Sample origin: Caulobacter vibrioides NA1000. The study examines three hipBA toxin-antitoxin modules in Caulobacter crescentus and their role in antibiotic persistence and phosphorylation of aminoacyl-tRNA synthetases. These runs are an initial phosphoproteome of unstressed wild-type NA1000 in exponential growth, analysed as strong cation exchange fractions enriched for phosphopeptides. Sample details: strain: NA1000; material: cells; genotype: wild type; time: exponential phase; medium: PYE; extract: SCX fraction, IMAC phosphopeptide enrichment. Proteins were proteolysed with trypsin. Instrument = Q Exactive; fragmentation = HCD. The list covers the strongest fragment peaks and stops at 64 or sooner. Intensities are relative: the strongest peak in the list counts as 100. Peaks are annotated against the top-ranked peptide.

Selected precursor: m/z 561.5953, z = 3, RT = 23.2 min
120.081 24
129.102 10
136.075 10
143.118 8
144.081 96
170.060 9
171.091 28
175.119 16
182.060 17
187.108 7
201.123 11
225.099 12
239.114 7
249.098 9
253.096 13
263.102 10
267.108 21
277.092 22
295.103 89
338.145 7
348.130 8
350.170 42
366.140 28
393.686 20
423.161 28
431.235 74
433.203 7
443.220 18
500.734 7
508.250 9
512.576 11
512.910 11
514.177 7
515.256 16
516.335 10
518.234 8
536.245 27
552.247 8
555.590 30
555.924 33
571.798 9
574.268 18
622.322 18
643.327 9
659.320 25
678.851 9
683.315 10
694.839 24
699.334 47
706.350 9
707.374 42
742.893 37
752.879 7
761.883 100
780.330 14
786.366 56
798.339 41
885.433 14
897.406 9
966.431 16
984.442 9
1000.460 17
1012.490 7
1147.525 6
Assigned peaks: 175.12 (y1) | 431.24 (y4) | 699.33 (y6) | 350.17 (y6(2+)) | 786.37 (y7) | 393.69 (y7(2+)) | 885.43 (y8) | 443.22 (y8(2+)) | 1000.46 (y9) | 500.73 (y9(2+)) | 1147.53 (y10) | 574.27 (y10(2+)) | 659.32 (y12(2+)) | 694.84 (y13(2+)) | 295.10 (b2) | 366.14 (b3) | 423.16 (b4) | 536.25 (b5) | 683.32 (b6) | 798.34 (b7) | 897.41 (b8) | 984.44 (b9) | 277.09 (b2-H2O) | 348.13 (b3-H2O) | 518.23 (b5-H2O) | 780.33 (b7-H2O) | 966.43 (b9-H2O) | 552.25 (b10-H2O(2+)) | 267.11 (a2) | 338.15 (a3) | 508.25 (a5) | 555.59 (prec-H2O(3+)) | 187.11 (internal VS) | 225.10 (internal SH) | 263.10 (internal FD) | 120.08 (imm. F) | 555.92 (prec-H2O(3+)+i)
Sequence: [Formyl]-EHAGLFDVSHMGQAR
Est. probability: 70%
Close rivals: nothing close